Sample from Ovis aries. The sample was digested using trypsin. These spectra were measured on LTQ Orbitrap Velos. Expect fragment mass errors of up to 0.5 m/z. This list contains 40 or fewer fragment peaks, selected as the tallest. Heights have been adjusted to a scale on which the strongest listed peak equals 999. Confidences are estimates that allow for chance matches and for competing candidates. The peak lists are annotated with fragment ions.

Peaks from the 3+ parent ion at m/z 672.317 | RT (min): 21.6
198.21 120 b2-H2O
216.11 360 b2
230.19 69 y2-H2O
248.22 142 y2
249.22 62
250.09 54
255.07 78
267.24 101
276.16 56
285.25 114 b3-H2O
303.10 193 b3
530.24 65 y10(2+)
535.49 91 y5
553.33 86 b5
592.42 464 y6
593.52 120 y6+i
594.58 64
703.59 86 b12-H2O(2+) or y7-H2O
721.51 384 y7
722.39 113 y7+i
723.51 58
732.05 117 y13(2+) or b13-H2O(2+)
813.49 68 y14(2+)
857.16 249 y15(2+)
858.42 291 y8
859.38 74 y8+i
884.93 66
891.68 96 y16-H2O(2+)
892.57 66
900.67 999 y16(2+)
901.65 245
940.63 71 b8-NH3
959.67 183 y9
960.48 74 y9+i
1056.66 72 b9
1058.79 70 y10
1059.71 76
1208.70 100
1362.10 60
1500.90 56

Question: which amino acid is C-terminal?
Lysine, symbol K.

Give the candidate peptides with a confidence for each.
* SKSSYTC[Propionamide]EVTHEGSTVTK | good

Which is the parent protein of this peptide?
Ig-like domain-containing protein (JEQ12_007521, A0A836CU14), residues 430 to 447 (other genes whose proteins hold it: 1).